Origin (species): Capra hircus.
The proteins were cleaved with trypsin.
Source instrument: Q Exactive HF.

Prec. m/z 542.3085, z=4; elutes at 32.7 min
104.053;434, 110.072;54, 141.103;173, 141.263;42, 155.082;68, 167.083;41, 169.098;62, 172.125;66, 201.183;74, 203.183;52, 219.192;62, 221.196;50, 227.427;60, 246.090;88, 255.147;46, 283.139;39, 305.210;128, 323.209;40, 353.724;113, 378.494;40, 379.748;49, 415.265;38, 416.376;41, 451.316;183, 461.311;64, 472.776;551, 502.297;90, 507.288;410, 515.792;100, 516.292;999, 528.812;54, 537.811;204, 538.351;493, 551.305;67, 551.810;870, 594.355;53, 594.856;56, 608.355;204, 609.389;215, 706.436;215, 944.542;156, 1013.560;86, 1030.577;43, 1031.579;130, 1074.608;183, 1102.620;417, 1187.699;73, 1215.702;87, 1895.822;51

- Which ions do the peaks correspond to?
  451.32,y1 +K[iTRAQ8plex]
538.35,y2 +S
609.39,y3 +A
706.44,y4 +P
353.72,y4++
461.31,b1 +[iTRAQ8plex]-R
379.75,b4++ +PIS
415.27,b5++ +A
944.54,b6 +D
472.78,b6++
1031.58,b7 +S
516.29,b7++
1102.62,b8 +A
551.81,b8++
1215.70,b9 +I
608.36,b9++
1013.56,b7-H2O
507.29,b7-H2O++
1187.70,a9
537.81,p-H2O++++
141.10,int PA-CO
169.10,int PA
246.09,int MN
283.14,int NPA
104.05,Imm-M
305.21,whole tag

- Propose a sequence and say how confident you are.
  [iTRAQ8plex]-RPISADSAIMNPASK[iTRAQ8plex]
Confidence: 0.99

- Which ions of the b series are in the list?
  b1, b4, b5, b6, b7, b8 and b9.

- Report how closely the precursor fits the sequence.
  Theoretical m/z = 542.3095, thus error = -1.8 ppm.

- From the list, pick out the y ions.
  y1, y2, y3 and y4.